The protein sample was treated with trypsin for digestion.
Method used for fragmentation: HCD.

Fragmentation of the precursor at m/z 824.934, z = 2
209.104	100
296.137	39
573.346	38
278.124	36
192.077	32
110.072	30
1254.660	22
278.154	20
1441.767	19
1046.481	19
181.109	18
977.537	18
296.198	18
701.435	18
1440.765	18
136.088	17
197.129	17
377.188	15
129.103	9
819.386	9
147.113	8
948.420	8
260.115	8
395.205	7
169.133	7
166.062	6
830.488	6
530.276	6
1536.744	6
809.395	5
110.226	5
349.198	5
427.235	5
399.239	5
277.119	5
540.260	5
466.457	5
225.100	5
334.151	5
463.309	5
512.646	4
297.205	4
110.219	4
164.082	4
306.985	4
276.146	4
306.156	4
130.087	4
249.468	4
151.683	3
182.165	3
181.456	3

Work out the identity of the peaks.
209.104 b2, 296.137 b3, 573.346 y5, 278.124 b3-H2O, 110.072 imm(H), 1254.660 y10, 278.154 y2, 1441.767 y12 13C, 181.109 a2, 296.198 int PVV, 701.435 y6, 1440.765 y12, 197.129 int PV, 129.103 y1-H2O, 819.386 b7, 147.113 y1, 948.420 b8, 395.205 b4, 169.133 int PV-CO, 830.488 y7, 277.119 int FE, 540.260 b5-H2O, 225.100 int HS, 130.087 y1-NH3

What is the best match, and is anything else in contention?
AHSVYNFEKPVVMK
Confidence: confident

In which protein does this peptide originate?
Origin recognition complex subunit 4 (ORC4, O43929), residues 361 to 374.

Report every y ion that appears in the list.
y1, y2, y5, y6, y7, y10 and y12.